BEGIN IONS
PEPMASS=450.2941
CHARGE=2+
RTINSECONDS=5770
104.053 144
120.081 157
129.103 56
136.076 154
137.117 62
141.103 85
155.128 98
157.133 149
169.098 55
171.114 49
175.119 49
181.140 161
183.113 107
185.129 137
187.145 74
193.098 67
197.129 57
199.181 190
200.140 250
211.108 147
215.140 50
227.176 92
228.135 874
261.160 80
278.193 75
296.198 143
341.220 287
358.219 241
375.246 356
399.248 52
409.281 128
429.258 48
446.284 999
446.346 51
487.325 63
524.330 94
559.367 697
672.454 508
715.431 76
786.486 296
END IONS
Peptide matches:
#1 INLIAPPR(+6) (high)
Modifications: a heavy SILAC label on R8
Molecular formula: C35[13C]6H72N12O10
Share of listed intensity explained: 72%
Backbone bonds with an ion: 6 of 7
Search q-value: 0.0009
Order taken from the database: I1-N2
Ions assigned:
141.103,internal AP-CO
157.133,internal IA-CO
169.098,internal AP
181.140,y1
185.129,internal IA
199.181,internal LI-CO
200.140,a2
211.108,b2-NH3
227.176,internal LI
228.135,b2
278.193,y2
341.220,b3
358.219,y3-NH3
375.246,y3
429.258,y4-NH3
446.284,y4
559.367,y5
672.454,y6

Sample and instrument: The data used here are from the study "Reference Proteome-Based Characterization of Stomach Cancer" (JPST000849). The sample under study is from Homo sapiens. Sample details: strain: MKN-74; material: cells; health: stomach cancer; fraction: fraction 7. The peptides come from proteins digested with trypsin. Note that the data were acquired on Q Exactive with HCD fragmentation.